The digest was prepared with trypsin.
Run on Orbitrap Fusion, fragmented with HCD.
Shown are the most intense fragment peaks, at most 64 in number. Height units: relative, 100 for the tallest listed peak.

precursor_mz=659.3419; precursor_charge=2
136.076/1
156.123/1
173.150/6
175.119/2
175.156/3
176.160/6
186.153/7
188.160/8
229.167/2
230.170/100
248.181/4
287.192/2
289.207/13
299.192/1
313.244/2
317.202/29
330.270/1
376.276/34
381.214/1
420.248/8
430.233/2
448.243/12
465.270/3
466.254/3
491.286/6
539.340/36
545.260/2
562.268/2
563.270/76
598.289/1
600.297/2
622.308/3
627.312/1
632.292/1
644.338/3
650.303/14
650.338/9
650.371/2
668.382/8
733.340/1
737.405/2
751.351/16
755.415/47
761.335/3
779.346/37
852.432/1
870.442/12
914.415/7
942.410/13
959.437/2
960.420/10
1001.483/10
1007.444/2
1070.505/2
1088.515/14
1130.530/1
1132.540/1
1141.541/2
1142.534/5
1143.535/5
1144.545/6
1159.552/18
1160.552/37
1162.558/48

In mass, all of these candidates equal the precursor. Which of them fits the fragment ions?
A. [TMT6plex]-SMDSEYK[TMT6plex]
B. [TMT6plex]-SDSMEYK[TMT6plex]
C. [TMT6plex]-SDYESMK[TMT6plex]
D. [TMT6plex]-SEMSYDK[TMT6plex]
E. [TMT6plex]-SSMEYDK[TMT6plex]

A, sequence [TMT6plex]-SMDSEYK[TMT6plex]. How many b and y ions match? 12 for A, 8 for B, 4 for C, 4 for D and 4 for E.

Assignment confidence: 0.99
Ions assigned: y_1 376.276, y_2 539.340, y_3 668.382, y_4 755.415, y_5 870.442, y_6 1001.483, b_1 317.202, b_2 448.243, b_3 563.270, b_4 650.303, b_5 779.346, b_6 942.410, y_3-H2O 650.371, y_4-H2O 737.405, y_5-H2O 852.432, b_2-H2O 430.233, b_3-H2O 545.260, b_4-H2O 632.292, b_5-H2O 761.335, a_1 289.207, a_2 420.248, a_4 622.308, a_5 751.351, a_6 914.415, prec-H2O(2+) 650.338, immonium Y 136.076, intact tag 230.170